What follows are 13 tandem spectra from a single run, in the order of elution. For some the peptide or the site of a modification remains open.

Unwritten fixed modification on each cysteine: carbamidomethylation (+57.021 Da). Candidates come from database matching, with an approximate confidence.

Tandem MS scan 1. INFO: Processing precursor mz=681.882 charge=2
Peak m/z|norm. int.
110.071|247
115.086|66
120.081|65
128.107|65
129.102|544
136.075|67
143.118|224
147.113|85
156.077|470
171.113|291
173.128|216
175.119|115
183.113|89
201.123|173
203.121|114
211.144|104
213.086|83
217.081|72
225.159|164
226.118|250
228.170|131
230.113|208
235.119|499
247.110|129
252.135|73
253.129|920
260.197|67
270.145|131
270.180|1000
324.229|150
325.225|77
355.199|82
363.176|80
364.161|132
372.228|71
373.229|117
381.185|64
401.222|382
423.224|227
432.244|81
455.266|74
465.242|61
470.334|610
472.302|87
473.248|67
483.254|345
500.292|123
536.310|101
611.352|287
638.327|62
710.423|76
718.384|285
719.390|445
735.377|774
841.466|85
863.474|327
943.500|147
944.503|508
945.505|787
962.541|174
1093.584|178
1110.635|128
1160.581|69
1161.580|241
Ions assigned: y1 = 156.08; y2 = 253.13; y3 = 381.19; y6 = 638.33; y7 = 735.38; y8 = 863.47; y8++ = 432.24; y9 = 962.54; y10 = 1093.58; b2 = 171.11; b3 = 270.18; b4 = 401.22; b5 = 500.29; b11 = 1110.64; y2-H2O = 235.12; y3-H2O = 363.18; y3-NH3 = 364.16; a2 = 143.12; a4 = 373.23; int. SI-CO = 173.13; int. SI-H2O = 183.11; int. SI = 201.12; int. QP = 226.12; int. VK = 228.17; int. VKP = 325.23; int. PGSI = 355.20; int. PGSIQ = 483.25; Imm-H = 110.07
Matches:
#1 GLVMVKPGSIQPH (prob. 99%)
Formula: C61H103N17O16S; Theoretical neutral mass: 1361.7489 Da; From protein: Elongation factor Tu, mitochondrial (Tufm, Q8BFR5); Specificity: one end was not made by the enzyme; Stretches of unproven order: G1-L2, G8-I10

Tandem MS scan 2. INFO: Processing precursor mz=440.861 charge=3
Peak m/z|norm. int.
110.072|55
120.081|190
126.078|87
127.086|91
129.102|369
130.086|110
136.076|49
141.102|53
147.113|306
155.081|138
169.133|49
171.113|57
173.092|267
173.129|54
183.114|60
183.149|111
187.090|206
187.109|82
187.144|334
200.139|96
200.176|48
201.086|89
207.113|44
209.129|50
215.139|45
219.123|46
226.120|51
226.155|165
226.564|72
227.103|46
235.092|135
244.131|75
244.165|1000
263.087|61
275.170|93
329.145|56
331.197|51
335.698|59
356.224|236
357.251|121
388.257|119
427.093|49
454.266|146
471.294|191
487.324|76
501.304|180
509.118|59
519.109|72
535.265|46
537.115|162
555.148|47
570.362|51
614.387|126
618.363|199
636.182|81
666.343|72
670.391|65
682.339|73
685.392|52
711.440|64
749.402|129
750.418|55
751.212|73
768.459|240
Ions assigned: y1 = 147.11; y2 = 244.17; y3 = 357.25; y4 = 471.29; y5 = 570.36; y6 = 685.39; b2 = 201.09; b5 = 537.12; b6 = 636.18; b7 = 751.21; y1-H2O = 129.10; y1-NH3 = 130.09; y2-H2O = 226.16; y4-NH3 = 454.27; b5-H2O = 519.11; a2 = 173.09; a5 = 509.12; int. DVN = 329.15
Matches:
#1 AEGPEVDVNLPK plus an iron(III) ion in place of three protons (+52.911 Da), site not determined (prob. 90%)
From protein: AHNAK nucleoprotein (Ahnak, E9Q616)

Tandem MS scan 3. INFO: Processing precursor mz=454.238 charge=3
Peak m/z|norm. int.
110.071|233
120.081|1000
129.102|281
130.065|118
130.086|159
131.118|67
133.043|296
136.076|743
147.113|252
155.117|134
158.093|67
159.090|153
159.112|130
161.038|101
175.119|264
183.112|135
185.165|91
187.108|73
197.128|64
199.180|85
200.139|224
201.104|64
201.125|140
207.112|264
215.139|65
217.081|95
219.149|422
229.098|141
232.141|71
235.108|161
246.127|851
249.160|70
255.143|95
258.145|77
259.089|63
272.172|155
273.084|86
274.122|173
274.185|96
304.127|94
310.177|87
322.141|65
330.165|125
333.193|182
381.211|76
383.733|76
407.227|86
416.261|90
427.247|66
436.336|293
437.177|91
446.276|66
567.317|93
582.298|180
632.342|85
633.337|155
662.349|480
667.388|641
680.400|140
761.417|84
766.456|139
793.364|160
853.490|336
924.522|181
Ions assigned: y1 = 175.12; y2 = 272.17; y6 = 667.39; y7 = 766.46; y7++ = 383.73; y8 = 853.49; y8++ = 427.25; y9 = 924.52; b2 = 274.12; y1-NH3 = 158.09; y2-NH3 = 255.14; a1 = 133.04; a2 = 246.13; int. ASV = 258.15; int. YAS-H2O = 304.13; int. YAS = 322.14; Imm-Y = 136.08
Matches:
#1 CLYASVLT[Dehydrated]AQPR (prob. 85%)
Formula: C60H97N17O17S; Theoretical neutral mass: 1359.6969 Da; From protein: Elongation factor 2 (Eef2, P58252); Stretches of unproven order: C1-L2, L7-Q10

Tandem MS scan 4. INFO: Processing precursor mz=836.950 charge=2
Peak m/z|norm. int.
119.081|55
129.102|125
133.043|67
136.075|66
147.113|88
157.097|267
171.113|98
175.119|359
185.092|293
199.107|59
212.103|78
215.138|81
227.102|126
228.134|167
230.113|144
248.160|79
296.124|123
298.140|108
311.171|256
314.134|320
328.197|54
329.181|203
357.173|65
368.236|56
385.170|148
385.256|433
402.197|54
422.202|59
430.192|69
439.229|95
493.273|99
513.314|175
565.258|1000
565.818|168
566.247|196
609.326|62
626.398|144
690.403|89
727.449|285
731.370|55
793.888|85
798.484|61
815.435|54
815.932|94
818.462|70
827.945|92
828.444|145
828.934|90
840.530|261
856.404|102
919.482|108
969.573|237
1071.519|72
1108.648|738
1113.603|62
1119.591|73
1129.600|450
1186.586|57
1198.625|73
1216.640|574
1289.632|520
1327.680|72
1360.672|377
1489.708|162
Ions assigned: nothing assigned
Matches: none found

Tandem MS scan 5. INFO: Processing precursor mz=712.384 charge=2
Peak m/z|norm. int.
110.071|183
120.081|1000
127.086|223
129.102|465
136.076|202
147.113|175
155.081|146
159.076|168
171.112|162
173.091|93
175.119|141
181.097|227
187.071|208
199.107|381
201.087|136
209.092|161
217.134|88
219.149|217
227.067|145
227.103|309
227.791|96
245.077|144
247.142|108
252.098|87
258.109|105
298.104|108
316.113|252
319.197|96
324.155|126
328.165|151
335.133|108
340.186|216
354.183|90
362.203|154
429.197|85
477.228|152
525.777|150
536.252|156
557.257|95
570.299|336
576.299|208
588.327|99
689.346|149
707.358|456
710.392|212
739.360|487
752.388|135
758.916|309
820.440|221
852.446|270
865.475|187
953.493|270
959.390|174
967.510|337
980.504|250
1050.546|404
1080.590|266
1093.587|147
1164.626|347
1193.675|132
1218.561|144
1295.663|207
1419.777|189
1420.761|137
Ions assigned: y1 = 175.12; y6 = 752.39; y7 = 865.48; y8 = 980.50; y9 = 1093.59; y10 = 1164.63; y11 = 1295.66; Imm-Y = 136.08
Matches:
#1 KMALDIEIATYR (prob. 90%)
Formula: C63H106N16O19S; Theoretical neutral mass: 1422.7541 Da; Specificity: one end was not made by the enzyme; Stretches of unproven order: E7-Y11

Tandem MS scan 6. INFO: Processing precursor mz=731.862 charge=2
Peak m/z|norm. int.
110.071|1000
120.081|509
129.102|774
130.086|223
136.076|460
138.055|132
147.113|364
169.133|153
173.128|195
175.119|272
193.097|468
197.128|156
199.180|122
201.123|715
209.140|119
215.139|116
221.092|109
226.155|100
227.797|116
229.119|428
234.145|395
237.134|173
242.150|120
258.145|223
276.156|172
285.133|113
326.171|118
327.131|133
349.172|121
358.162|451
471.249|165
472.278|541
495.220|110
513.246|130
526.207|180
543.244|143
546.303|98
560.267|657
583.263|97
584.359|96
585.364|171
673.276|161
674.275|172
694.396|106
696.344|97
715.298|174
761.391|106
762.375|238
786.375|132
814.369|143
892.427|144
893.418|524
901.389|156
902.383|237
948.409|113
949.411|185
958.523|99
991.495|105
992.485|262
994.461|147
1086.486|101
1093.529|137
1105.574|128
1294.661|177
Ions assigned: y1 = 175.12; y5 = 546.30; y7 = 762.38; y8 = 893.42; y9 = 992.49; y10 = 1105.57; b2 = 229.12; b3 = 358.16; b4 = 471.25; a2 = 201.12
Matches:
#1 DIELVMSQ[Deamidated]ANVSR (prob. 90%)
#2 DIELVMSQAN[Deamidated]VSR (prob. 5%)
Formula: C60H103N17O23S; Theoretical neutral mass: 1461.7133 Da; From protein: Nascent polypeptide-associated complex subunit alpha (Naca, Q60817); Stretches of unproven order: D1-I2, S7-Q8, A9-S12

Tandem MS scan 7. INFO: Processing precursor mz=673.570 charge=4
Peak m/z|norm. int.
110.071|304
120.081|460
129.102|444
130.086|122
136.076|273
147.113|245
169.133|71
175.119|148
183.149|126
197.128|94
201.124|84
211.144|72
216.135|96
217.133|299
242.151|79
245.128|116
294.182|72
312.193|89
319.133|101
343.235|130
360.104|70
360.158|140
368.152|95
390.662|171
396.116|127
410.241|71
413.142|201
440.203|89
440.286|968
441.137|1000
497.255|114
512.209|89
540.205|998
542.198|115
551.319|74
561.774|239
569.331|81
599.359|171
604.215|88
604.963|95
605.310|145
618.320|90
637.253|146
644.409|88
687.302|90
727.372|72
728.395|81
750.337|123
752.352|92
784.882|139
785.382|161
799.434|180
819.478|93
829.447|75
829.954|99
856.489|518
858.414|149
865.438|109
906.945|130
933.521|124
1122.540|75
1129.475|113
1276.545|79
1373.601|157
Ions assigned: y1 = 175.12; y8++ = 497.26; y9 = 1122.54; y9++ = 561.77; y10++ = 618.32; b16++ = 784.88; Imm-H = 110.07; b16++ isotope = 785.38
Matches:
#1 MGAGLGHGMDRVGSEIERMGLVM[Oxidation]DR selected as M+1 (prob. 35%)
#2 MGAGLGHGMDRVGSEIERM[Oxidation]GLVMDR selected as M+1 (prob. 20%)

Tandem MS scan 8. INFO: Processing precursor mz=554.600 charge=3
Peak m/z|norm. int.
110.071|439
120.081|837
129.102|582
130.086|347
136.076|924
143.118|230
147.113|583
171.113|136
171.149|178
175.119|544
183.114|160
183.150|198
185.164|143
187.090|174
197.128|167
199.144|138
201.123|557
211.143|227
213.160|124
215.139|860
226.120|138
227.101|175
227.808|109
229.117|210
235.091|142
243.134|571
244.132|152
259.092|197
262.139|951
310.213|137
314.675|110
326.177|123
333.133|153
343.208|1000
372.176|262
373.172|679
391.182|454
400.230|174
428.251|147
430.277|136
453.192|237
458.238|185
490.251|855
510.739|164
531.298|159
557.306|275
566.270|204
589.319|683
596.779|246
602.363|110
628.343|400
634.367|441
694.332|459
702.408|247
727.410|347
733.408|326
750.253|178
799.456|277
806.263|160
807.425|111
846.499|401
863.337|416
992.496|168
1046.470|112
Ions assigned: y1 = 147.11; y2 = 262.14; y3 = 391.18; y4 = 490.25; y5 = 589.32; y6 = 702.41; y7 = 799.46; y7++ = 400.23; b2 = 243.13; b3 = 372.18; b6 = 750.25; b7 = 863.34; y1-H2O = 129.10; y1-NH3 = 130.09; y2-H2O = 244.13; y3-H2O = 373.17; y3-H2O++ = 187.09; a2 = 215.14; int. PLV = 310.21
Matches:
#1 IEEVPELPLVVEDK plus an iron(III) ion in place of three protons (+52.911 Da), site not determined (prob. 90%)
From protein: Large ribosomal subunit protein uL4 (Rpl4, Q9D8E6)

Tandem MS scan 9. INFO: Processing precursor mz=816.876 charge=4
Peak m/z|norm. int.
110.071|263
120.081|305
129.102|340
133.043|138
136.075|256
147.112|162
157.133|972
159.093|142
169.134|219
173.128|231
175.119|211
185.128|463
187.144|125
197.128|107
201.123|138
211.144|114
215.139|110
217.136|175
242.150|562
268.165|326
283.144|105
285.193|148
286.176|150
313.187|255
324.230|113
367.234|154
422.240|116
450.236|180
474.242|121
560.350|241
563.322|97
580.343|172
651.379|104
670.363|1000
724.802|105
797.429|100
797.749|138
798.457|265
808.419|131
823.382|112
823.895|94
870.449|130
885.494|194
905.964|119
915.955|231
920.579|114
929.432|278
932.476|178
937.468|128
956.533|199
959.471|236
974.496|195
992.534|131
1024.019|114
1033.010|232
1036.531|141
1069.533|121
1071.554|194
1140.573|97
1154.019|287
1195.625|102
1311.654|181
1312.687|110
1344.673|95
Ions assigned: y1 = 175.12; y4 = 474.24; y6 = 670.36; y7 = 798.46; y8 = 885.49; y9 = 956.53; y10 = 1071.55; y12 = 1344.67; y14++ = 823.38; y16++ = 929.43; b2 = 185.13; b3 = 242.15; b4 = 313.19; a2 = 157.13; a4 = 285.19; int. PGL = 268.17; Imm-C(cam) = 133.04; Imm-W = 159.09
Matches:
#1 ALGALVDSCAPGLCPDWDSWDASKPVNNAR and a sodium ion in place of a proton (+21.982 Da), position not fixed by the fragments (prob. 40%)

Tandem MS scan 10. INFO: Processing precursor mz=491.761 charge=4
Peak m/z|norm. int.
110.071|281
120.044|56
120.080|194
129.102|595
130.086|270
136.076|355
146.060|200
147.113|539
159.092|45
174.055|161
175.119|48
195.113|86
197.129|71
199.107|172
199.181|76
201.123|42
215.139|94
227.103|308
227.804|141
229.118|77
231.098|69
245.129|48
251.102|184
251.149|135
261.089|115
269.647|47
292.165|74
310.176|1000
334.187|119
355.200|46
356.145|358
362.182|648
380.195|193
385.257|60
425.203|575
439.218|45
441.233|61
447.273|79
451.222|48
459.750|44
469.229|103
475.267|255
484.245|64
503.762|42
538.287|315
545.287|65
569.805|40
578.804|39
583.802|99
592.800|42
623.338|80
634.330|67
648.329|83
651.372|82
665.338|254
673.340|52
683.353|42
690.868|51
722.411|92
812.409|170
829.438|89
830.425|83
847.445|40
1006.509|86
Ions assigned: y1 = 147.11; y2 = 310.18; y3 = 425.20; y4 = 538.29; y4++ = 269.65; y5 = 651.37; y8 = 1006.51; y8++ = 503.76; b3 = 380.20; b5 = 683.35; b6 = 830.43; y1-H2O = 129.10; y1-NH3 = 130.09; y2-H2O = 292.17; b3-H2O = 362.18; b4-H2O = 475.27; b5-H2O = 665.34; b6-H2O = 812.41; b9-H2O++ = 583.80; b10-H2O++ = 648.33; a2 = 215.14; int. PE-CO = 199.11; int. ID-CO = 201.12; int. PE = 227.10; int. ID = 229.12; int. IH = 251.15; int. KPE = 355.20; int. PEE = 356.15; int. PEEL = 469.23; Imm-H = 110.07; Imm-F = 120.08; Imm-Y = 136.08; Imm-W = 159.09
Matches:
#1 EIHLW[Trp->Kynurenin]FKPEELIDYK (prob. 90%)
Formula: C94H138N20O26; Theoretical neutral mass: 1963.0091 Da; Stretches of unproven order: E1-H3, L4-W5, P8-E10

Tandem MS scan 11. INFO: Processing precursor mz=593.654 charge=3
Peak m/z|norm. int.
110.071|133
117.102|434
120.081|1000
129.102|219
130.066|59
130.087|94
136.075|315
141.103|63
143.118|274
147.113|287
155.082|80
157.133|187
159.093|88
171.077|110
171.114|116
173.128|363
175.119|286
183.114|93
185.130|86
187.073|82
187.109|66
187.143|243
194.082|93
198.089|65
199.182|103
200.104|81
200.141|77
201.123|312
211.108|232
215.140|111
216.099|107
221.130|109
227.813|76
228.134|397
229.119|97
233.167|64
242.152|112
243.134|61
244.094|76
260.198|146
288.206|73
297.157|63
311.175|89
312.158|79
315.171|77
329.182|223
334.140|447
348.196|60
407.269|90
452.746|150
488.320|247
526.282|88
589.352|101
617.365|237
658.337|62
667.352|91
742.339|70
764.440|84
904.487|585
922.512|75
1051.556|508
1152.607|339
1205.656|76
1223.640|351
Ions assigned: nothing assigned
Matches: no confident match

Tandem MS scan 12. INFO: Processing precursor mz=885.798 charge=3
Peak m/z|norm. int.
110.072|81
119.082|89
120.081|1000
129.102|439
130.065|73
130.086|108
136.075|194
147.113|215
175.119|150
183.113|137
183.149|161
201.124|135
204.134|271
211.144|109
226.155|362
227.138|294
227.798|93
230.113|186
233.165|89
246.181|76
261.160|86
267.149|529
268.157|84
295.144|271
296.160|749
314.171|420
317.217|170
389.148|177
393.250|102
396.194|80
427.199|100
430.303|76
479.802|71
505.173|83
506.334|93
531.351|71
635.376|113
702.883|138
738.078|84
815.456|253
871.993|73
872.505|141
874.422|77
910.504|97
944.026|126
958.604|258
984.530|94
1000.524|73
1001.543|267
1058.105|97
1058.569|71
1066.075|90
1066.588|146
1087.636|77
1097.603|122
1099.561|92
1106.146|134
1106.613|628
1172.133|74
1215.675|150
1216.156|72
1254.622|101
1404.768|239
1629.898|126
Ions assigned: y1 = 147.11; y2 = 204.13; y3 = 317.22; y4 = 430.30; y5 = 531.35; y12 = 1404.77; y12++ = 702.88; y14 = 1629.90; y14++ = 815.46; y15++ = 871.99; y18++ = 1066.08; b2 = 295.14; b3 = 396.19; b21++ = 1254.62; y1-H2O = 129.10; y1-NH3 = 130.09; a2 = 267.15; int. CDI = 389.15; int. TQCD = 505.17; Imm-F = 120.08
Matches:
#1 FFTQCDILPKPFCQLEVTLLGK selected as M+1 (prob. 99%)
Formula: C123H192N28O33S2; Theoretical neutral mass: 2653.3648 Da; From protein: Cullin-5 (Cul5, Q9D5V5); Stretches of unproven order: C5-I7, P9-K10, P11-V17

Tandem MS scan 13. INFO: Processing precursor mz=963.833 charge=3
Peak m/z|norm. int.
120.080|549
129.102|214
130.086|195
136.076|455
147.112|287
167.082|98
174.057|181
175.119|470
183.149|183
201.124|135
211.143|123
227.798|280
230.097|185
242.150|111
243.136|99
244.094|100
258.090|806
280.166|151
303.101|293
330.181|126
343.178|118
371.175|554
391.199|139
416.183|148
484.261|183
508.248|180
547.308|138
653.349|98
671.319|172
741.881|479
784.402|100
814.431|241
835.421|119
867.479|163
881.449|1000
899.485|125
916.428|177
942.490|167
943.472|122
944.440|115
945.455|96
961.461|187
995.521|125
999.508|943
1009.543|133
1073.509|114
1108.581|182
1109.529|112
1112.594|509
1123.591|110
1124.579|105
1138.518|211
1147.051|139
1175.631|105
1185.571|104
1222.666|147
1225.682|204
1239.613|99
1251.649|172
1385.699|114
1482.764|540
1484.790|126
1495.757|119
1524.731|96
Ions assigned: y1 = 147.11; y5 = 547.31; y8 = 814.43; y9 = 942.49; y10 = 999.51; y11 = 1112.59; y12 = 1225.68; y13 = 1385.70; y14 = 1482.76; y14++ = 741.88; b4 = 391.20; b9 = 961.46; y1-H2O = 129.10; y1-NH3 = 130.09; b9-NH3 = 944.44; int. PCI = 371.18; int. PCIL = 484.26; Imm-F = 120.08; Imm-Y = 136.08
Matches:
#1 GLYGINEDVFLSVPCILGQN[Ammonia-loss]GISDVVK (prob. 35%)

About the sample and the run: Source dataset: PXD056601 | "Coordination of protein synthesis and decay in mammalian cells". Sampled organism(s): Mus musculus. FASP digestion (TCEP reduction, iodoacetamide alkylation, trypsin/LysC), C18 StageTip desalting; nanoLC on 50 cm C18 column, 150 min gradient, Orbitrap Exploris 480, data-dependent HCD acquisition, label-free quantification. Proteolytic enzyme: trypsin. Instrument used: Orbitrap Exploris 480. Fragmentation used: HCD.